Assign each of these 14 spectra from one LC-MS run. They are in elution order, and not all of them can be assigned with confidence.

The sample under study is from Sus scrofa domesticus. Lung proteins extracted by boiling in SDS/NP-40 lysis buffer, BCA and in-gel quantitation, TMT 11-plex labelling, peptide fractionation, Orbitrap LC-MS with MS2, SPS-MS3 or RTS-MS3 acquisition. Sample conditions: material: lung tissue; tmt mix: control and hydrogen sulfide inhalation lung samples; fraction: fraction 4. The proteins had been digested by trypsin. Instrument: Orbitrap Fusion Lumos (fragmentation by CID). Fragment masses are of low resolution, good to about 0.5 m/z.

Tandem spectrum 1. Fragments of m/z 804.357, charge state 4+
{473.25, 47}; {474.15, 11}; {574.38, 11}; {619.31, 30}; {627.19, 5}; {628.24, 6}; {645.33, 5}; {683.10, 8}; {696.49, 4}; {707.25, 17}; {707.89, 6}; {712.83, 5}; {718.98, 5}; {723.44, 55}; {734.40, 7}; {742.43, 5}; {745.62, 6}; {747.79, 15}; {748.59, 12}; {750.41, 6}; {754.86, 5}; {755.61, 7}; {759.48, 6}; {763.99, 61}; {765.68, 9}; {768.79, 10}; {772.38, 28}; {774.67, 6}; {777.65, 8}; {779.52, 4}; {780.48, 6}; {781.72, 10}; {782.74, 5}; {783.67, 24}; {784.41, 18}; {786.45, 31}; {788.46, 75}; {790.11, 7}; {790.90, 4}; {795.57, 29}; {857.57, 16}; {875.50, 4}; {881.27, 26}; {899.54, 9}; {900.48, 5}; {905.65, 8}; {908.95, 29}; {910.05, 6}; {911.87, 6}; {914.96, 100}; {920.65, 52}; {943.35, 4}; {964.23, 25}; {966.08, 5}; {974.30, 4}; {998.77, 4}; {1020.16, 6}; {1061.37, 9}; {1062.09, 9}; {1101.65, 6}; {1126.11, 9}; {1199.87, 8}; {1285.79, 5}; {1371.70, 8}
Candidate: (tmt)-DEGEGAGESDGAGDHPEPGQEM(ox)GDATPK(tmt)
ID confidence: 90%
Not ruled out: -
PTMs: a TMT 6/10/11-plex tag on the N-terminus, oxidation on M22 and a TMT 6/10/11-plex tag on K28
Chemical formula: C124[13C]8H202N34[15N]2O55S
Theoretical neutral mass: 3213.4046 Da
Peak labels:
473.25,y2
574.38,y3
645.33,y4
964.23,y7
1020.16,y18++
747.79,y20+++
788.46,b6
974.30,b8
920.65,b17++
1126.11,b21++
1199.87,b22++
742.43,y5-H2O
1061.37,b9 or b20++

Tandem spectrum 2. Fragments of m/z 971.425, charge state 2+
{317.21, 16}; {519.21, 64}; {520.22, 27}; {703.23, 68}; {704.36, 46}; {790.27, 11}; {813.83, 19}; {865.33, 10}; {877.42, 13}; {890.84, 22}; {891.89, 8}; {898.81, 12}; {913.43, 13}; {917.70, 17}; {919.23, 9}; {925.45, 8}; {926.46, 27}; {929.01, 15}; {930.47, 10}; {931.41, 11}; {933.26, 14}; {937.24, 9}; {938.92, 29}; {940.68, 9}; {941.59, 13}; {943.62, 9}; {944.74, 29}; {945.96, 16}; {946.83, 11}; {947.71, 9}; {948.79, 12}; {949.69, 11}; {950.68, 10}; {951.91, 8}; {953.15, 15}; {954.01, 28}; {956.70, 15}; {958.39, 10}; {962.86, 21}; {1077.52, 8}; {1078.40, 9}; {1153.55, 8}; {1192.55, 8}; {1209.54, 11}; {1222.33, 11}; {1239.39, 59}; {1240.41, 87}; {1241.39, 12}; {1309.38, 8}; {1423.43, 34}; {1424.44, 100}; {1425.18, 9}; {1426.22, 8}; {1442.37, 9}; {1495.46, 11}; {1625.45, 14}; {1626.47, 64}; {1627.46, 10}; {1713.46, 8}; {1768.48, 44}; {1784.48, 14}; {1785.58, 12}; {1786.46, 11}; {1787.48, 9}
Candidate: (tmt)-SPSSDSWTC(cam)ADASADR
ID confidence: 90%
Not ruled out: -
PTMs: a TMT 6/10/11-plex tag on the N-terminus and carbamidomethylation on C9
Chemical formula: C75[13C]4H121N22[15N]O32S
Theoretical neutral mass: 1940.8373 Da
Peak labels:
519.21,y5
865.33,y8
1239.39,y11
1625.45,y15
317.21,b1
703.23,b5
790.27,b6
1077.52,b8
1423.43,b11
1222.33,y11-NH3
1424.44,y13-NH3
958.39,b7-H2O
520.22,y5 M+1

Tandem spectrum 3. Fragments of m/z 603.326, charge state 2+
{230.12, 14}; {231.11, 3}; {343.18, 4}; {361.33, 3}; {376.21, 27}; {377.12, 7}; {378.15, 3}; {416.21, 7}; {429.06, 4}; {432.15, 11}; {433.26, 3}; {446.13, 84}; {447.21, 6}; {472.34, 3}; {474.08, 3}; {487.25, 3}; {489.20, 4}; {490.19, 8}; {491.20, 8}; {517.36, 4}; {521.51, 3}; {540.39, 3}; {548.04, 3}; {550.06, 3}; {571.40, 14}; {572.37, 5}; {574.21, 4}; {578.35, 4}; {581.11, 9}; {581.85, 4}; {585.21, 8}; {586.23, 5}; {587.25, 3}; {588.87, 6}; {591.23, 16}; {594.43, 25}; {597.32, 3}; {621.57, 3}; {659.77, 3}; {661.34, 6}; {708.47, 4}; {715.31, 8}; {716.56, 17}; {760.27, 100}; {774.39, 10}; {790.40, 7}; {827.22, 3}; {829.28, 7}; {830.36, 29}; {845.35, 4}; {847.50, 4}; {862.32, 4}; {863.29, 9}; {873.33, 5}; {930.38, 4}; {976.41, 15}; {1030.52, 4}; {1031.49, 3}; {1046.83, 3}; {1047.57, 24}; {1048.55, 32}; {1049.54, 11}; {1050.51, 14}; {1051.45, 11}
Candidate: (tmt)-WTQDLGTR
ID confidence: 98%
Not ruled out: -
PTMs: a TMT 6/10/11-plex tag on the N-terminus
Chemical formula: C50[13C]4H85N14[15N]O16
Theoretical neutral mass: 1204.6403 Da
Peak labels:
446.13,y4
790.40,y7
416.21,b1
517.36,b2
760.27,b4
873.33,b5
930.38,b6
489.20,a2
594.43,parent-H2O++
447.21,y4 M+1

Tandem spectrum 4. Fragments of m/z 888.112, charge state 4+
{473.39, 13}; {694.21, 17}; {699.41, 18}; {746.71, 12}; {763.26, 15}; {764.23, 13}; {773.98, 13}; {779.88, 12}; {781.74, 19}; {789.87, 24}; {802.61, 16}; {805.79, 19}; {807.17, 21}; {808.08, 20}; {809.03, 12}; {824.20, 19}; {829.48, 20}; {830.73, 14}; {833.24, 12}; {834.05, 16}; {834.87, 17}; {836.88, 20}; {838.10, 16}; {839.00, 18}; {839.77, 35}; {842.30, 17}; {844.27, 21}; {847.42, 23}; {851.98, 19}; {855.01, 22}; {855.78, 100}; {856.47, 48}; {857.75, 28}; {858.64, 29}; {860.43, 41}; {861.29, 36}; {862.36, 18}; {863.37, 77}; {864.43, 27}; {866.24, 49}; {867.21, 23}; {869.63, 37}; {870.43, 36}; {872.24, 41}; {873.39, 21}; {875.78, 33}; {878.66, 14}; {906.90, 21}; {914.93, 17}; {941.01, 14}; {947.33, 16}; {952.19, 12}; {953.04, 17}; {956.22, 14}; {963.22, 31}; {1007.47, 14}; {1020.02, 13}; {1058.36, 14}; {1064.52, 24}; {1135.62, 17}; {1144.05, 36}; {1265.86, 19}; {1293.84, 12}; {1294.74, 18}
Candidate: (tmt)-DTDMDGVGDQC(cam)DNC(cam)PLEHNPDQLDSDSDR
ID confidence: 90%
Not ruled out: -
PTMs: a TMT 6/10/11-plex tag on the N-terminus, carbamidomethylation on C11 and carbamidomethylation on C14
Chemical formula: C135[13C]4H214N41[15N]O61S3
Theoretical neutral mass: 3548.4201 Da
Peak labels:
694.21,y6
869.63,y15++
1144.05,y19++
805.79,y20+++
1265.86,y21++
1293.84,y22++
963.22,b7
906.90,b14++
807.17,y7 or b5

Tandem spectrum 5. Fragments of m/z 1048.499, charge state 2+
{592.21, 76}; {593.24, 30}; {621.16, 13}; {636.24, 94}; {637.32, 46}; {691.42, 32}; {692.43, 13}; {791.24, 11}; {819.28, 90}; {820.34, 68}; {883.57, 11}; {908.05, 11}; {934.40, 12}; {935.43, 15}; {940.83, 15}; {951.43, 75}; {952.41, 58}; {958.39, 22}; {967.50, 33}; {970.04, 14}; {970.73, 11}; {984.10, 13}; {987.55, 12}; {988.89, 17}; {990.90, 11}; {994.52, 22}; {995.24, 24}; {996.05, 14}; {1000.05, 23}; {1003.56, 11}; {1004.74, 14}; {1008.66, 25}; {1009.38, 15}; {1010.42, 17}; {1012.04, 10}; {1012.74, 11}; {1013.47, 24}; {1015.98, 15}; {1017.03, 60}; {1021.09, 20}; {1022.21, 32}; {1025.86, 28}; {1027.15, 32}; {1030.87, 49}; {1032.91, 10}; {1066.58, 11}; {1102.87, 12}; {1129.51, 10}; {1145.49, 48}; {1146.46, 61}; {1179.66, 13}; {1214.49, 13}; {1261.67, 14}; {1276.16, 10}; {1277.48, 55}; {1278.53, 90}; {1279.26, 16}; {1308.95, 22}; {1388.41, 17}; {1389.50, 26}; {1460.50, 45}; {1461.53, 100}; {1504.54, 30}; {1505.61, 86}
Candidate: (tmt)-SC(cam)DVQPNDTVDALYNR
ID confidence: 90%
Not ruled out: -
PTMs: a TMT 6/10/11-plex tag on the N-terminus and carbamidomethylation on C2
Chemical formula: C84[13C]4H139N24[15N]O32S
Theoretical neutral mass: 2094.9843 Da
Peak labels:
636.24,y5
951.43,y8
1066.58,y9
1277.48,y11
1504.54,y13
592.21,b3
691.42,b4
819.28,b5
1145.49,b8
1460.50,b11
934.40,y8-NH3
1013.47,b7-NH3
791.24,a5
593.24,b3 M+1
637.32,y5 M+1
692.43,b4 M+1

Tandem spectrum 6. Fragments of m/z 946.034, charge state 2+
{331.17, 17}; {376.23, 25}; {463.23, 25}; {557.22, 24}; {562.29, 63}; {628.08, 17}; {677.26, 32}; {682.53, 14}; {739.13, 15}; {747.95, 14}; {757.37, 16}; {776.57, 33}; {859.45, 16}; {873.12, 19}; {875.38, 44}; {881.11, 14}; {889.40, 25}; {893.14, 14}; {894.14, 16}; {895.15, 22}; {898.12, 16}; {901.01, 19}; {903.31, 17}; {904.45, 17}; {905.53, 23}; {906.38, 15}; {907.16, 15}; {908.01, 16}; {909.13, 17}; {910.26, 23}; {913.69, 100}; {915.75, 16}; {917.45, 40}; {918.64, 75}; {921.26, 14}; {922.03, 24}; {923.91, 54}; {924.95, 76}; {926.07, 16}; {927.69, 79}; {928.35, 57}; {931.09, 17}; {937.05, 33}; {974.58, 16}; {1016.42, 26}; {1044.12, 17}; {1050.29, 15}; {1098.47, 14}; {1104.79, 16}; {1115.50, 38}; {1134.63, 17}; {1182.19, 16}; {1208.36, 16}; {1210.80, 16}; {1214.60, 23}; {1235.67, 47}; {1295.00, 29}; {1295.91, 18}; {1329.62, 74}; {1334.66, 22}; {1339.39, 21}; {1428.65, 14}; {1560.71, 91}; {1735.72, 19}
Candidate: (tmt)-TPEVTC(cam)VVVDVSK(tmt)
ID confidence: 99%
Not ruled out: -
PTMs: a TMT 6/10/11-plex tag on the N-terminus, carbamidomethylation on C6 and a TMT 6/10/11-plex tag on K13
Chemical formula: C77[13C]8H145N17[15N]2O26S
Theoretical neutral mass: 1890.0538 Da
Peak labels:
376.23,y1
463.23,y2
562.29,y3
677.26,y4
776.57,y5
875.38,y6
974.58,y7
1134.63,y8
1235.67,y9
1334.66,y10
1560.71,y12
331.17,b1
557.22,b3
757.37,b5
917.45,b6
1016.42,b7
1115.50,b8
1214.60,b9
1329.62,b10
1428.65,b11
889.40,a6
937.05,parent-H2O++

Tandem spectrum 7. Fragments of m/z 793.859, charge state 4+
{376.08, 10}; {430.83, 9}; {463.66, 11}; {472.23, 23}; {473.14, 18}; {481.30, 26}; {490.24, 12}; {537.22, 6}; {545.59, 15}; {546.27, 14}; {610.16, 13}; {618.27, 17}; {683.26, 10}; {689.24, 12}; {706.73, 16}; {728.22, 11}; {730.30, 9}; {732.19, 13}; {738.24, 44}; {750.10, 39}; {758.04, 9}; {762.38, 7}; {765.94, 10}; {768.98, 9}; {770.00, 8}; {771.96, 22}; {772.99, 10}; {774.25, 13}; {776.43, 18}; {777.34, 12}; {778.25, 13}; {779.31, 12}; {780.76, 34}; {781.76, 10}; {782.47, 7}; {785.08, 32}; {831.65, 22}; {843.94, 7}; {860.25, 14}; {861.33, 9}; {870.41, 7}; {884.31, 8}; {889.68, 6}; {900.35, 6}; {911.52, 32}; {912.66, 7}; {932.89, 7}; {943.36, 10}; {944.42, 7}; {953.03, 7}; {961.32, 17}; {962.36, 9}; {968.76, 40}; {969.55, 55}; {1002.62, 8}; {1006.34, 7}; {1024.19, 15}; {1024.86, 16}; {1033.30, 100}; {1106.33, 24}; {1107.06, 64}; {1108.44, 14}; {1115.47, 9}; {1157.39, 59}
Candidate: (tmt)-EMQNQTFQDC(cam)YSGGFLSHWDHLSR
ID confidence: 90%
Not ruled out: -
PTMs: a TMT 6/10/11-plex tag on the N-terminus and carbamidomethylation on C10
Chemical formula: C135[13C]4H199N38[15N]O43S2
Theoretical neutral mass: 3171.4130 Da
Peak labels:
706.73,y12++
750.10,y13++
831.65,y14++
911.52,y15++
968.76,y16++
1033.30,y17++
1106.33,y18++
738.24,y18+++
1157.39,y19++
490.24,b2
618.27,b3
732.19,b4
860.25,b5
961.32,b6
1108.44,b7
610.16,y5-NH3
943.36,b6-H2O
861.33,b5 M+1
962.36,b6 M+1

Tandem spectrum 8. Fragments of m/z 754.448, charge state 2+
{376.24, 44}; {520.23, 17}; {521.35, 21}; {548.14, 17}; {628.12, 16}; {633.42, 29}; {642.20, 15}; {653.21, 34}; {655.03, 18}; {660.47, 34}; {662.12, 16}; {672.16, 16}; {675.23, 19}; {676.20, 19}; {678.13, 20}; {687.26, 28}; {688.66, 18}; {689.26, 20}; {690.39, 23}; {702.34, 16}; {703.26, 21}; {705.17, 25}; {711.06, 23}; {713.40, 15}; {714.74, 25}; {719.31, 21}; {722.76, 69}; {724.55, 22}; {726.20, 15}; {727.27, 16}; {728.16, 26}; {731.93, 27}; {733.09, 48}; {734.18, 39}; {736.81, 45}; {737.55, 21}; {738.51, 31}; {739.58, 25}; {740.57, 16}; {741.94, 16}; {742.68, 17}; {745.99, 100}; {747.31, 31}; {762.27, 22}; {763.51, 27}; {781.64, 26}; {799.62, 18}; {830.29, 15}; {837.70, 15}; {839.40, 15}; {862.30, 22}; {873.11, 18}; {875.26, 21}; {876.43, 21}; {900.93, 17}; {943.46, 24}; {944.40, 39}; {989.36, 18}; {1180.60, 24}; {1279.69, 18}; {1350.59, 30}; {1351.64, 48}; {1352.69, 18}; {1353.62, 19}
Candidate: (tmt)-GFNVDLLSGK(tmt)
ID confidence: 65%
Not ruled out: none of these (35%)
Peak labels:
376.24,y1
633.42,y4
548.14,b3
762.27,b5
520.23,y3 or a3

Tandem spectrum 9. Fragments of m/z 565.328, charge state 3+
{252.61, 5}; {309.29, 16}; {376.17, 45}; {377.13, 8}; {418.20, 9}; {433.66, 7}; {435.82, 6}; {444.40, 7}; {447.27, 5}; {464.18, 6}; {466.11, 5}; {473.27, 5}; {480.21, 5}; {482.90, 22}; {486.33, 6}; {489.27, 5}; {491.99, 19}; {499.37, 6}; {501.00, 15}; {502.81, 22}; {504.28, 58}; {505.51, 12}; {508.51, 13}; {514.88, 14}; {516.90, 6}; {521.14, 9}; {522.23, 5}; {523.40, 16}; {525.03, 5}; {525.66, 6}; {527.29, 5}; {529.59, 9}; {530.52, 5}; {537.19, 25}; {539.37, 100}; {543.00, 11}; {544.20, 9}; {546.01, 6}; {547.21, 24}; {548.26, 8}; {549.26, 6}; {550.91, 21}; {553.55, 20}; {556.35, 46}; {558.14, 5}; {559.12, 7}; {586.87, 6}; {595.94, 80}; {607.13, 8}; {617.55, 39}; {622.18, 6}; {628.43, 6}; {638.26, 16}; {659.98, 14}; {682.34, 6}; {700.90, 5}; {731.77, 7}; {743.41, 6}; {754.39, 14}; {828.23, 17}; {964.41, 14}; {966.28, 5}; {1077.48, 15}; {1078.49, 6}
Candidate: (tmt)-VC(cam)VDFNIIQK(tmt)
ID confidence: 99%
Not ruled out: -
PTMs: a TMT 6/10/11-plex tag on the N-terminus, carbamidomethylation on C2 and a TMT 6/10/11-plex tag on K10
Chemical formula: C71[13C]8H130N16[15N]2O20S
Theoretical neutral mass: 1692.9639 Da
Organism: Sus scrofa
Peak labels:
376.17,y1
504.28,y2
252.61,y2++
617.55,y3
309.29,y3++
489.27,b2
964.41,b6
482.90,b6++
1077.48,b7
539.37,b7++
595.94,b8++
659.98,b9++
486.33,y2-H2O
586.87,b8-H2O++
377.13,y1 M+1
1078.49,b7 M+1

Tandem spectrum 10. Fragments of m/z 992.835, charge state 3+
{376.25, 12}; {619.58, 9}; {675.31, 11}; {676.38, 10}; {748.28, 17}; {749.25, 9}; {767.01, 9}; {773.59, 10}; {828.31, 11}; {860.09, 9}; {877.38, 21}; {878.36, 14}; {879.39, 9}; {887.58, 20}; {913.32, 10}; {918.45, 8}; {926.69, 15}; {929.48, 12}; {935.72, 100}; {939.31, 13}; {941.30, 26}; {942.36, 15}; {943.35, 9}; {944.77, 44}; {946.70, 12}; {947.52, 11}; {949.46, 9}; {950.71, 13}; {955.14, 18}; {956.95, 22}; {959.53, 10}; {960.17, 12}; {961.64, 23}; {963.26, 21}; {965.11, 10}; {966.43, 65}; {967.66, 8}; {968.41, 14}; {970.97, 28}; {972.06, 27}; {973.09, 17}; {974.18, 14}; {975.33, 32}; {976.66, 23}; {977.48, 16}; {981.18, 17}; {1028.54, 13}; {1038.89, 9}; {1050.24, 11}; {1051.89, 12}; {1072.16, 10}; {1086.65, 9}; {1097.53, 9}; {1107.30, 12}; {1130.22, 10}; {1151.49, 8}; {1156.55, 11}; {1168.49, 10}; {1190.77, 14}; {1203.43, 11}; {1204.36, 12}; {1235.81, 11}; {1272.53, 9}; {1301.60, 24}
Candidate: (tmt)-ELENLLSQEEEENTVLEEENK(tmt)
ID confidence: 90%
Not ruled out: -
PTMs: a TMT 6/10/11-plex tag on the N-terminus and a TMT 6/10/11-plex tag on K21
Chemical formula: C120[13C]8H208N28[15N]2O50
Theoretical neutral mass: 2975.4865 Da
Organism: Sus scrofa
Peak labels:
376.25,y1
748.28,y4
877.38,y5
975.33,y14++
828.31,b5
941.30,b6
1028.54,b7
1156.55,b8
944.77,b14++
935.72,b14-H2O++
966.43,y14-NH3++ or y14-H2O++
749.25,y4 M+1
878.36,y5 M+1
942.36,b6 M+1

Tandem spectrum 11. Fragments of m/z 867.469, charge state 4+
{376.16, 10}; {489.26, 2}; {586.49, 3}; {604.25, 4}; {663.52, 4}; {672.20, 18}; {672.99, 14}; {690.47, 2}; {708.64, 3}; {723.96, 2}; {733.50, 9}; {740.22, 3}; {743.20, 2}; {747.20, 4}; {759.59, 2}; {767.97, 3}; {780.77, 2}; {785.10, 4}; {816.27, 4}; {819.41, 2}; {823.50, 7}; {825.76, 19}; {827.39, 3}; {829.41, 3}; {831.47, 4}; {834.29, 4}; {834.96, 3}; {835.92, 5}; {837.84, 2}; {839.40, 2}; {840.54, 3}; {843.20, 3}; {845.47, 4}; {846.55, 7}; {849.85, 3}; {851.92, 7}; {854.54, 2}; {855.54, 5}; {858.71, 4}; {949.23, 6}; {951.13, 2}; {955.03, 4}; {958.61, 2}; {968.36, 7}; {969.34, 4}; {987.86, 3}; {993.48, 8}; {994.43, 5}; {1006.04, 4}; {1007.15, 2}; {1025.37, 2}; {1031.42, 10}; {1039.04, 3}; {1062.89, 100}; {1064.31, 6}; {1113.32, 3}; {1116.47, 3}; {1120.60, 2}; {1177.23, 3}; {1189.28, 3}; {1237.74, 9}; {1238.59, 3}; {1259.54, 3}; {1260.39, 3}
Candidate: (tmt)-NFQNIFPPSATLHLSNIPPSISEEDLK(tmt)
ID confidence: 90%
Not ruled out: -
PTMs: a TMT 6/10/11-plex tag on the N-terminus and a TMT 6/10/11-plex tag on K27
Chemical formula: C152[13C]8H250N36[15N]2O47
Theoretical neutral mass: 3465.8550 Da
Organism: Sus scrofa
Peak labels:
376.16,y1
489.26,y2
604.25,y3
672.20,y10++
1189.28,y20++
1237.74,y21++
825.76,y21+++
846.55,b5
993.48,b6
733.50,y4 or b4
1062.89,b17++ or y7
994.43,b6 M+1

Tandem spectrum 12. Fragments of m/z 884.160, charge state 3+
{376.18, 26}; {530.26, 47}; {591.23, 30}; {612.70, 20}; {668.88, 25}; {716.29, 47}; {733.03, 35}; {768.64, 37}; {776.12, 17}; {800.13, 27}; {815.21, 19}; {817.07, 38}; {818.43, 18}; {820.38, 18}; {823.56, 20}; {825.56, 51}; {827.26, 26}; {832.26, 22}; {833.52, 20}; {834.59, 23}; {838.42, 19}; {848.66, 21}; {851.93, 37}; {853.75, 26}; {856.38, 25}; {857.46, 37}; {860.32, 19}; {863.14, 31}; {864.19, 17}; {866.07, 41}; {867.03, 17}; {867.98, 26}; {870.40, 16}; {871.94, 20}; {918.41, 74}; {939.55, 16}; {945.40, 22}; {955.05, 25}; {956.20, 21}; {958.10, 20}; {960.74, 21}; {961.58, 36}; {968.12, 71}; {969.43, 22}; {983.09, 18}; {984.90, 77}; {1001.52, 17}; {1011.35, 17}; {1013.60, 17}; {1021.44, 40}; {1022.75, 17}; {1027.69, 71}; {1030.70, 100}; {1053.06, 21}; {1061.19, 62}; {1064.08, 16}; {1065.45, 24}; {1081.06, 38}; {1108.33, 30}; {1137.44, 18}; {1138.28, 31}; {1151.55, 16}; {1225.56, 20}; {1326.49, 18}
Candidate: (tmt)-IWVNDPDGVTPLIGEVWPGK(tmt)
ID confidence: 99%
Not ruled out: -
PTMs: a TMT 6/10/11-plex tag on the N-terminus and a TMT 6/10/11-plex tag on K20
Chemical formula: C119[13C]8H194N26[15N]2O33
Theoretical neutral mass: 2649.4572 Da
Peak labels:
376.18,y1
530.26,y3
716.29,y4
815.21,y5
1001.52,y7
955.05,y16++
857.46,b5
1225.56,b9
1326.49,b10
768.64,b12++
825.56,b13++
853.75,b14++
918.41,b15++
968.12,b16++
1061.19,b17++
1138.28,b19++

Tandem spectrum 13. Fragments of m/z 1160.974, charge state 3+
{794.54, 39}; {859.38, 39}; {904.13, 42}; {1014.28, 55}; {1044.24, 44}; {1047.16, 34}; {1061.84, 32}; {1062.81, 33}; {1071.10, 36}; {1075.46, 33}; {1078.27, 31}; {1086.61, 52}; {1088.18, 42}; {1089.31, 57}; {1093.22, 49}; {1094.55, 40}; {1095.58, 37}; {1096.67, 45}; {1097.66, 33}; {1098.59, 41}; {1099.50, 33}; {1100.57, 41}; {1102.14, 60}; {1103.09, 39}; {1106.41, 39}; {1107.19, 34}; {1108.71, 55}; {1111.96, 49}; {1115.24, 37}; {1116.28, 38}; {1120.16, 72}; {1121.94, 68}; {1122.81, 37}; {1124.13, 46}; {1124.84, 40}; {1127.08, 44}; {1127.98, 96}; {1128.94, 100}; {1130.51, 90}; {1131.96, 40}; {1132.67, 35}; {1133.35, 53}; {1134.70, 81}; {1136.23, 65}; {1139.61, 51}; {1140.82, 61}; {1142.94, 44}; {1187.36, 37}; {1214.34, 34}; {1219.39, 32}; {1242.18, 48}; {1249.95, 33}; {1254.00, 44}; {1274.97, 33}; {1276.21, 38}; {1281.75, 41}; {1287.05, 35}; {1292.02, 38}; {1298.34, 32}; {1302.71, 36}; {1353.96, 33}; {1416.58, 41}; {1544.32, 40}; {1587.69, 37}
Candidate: (tmt)-ASGSLQQLSLDSATFASPQDFGLVLQTLK(tmt)
ID confidence: 60%
Not ruled out: none of these (40%)
Peak labels:
1100.57,y8
904.13,b16++
1276.21,b23++

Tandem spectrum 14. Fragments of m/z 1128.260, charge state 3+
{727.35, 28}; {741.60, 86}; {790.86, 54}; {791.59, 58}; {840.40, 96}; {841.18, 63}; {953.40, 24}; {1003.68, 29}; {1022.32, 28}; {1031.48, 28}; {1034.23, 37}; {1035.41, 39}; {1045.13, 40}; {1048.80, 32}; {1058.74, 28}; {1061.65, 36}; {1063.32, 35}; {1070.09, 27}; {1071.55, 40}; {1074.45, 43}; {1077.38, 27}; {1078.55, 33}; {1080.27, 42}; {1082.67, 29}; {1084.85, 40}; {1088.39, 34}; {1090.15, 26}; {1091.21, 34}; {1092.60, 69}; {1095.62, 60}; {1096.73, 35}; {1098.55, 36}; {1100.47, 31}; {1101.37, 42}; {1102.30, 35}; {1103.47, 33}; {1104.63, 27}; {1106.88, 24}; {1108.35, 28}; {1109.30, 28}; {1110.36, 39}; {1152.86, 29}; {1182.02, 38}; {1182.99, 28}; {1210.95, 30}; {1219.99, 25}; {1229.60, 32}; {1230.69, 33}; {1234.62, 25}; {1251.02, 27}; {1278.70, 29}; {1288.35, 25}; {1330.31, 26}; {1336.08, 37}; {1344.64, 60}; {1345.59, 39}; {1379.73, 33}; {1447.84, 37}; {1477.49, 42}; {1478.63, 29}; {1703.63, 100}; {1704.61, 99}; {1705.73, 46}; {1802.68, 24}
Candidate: (tmt)-AALAGGTTMIIDHVVPEPGTSLLSAFDQWR
ID confidence: 90%
Not ruled out: -
PTMs: a TMT 6/10/11-plex tag on the N-terminus
Chemical formula: C149[13C]4H241N38[15N]O45S
Theoretical neutral mass: 3381.7594 Da
Peak labels:
1022.32,y8
1477.49,y13
1703.63,y15
1802.68,y16
1077.38,y19++
1229.60,b11
1344.64,b12
741.60,b13++
790.86,b14++
840.40,b15++
953.40,b17++
1447.84,b27++
1345.59,b12 M+1
1478.63,y13 M+1
1704.61,y15 M+1